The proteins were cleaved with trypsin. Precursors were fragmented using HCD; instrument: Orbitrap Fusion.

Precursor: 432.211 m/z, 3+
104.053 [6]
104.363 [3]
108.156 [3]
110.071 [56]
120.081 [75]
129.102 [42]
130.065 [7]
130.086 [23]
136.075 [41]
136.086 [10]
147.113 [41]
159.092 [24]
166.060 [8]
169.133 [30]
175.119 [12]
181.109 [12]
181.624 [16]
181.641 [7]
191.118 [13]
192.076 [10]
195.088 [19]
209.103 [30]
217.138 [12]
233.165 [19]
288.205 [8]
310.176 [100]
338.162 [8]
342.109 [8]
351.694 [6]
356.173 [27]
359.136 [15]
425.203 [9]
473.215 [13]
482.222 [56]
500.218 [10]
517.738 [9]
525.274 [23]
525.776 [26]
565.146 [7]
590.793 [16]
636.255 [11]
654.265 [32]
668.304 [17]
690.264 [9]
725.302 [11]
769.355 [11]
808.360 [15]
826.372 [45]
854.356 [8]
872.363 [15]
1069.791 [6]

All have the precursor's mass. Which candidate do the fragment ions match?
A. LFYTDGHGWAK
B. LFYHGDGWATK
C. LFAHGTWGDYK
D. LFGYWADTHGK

Select C (LFAHGTWGDYK). The number of matched b and y ions is 3 for A, 2 for B, 8 for C and 2 for D.

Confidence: 99%
Identified fragments: Imm-H = 110.071; Imm-F = 120.081; y1-H2O = 129.102; y1-NH3 = 130.086; Imm-Y = 136.075; y1 = 147.113; Imm-W = 159.092; AH-CO internal = 181.109; HG internal = 195.088; AH internal = 209.103; a2 = 233.165; y2 = 310.176; FAH internal = 356.173; WGD internal = 359.136; y3 = 425.203; y8-H2O++ = 473.215; y4 = 482.222; y9++ = 517.738; y5 = 668.304; y6 = 769.355; y7-H2O = 808.360; y7 = 826.372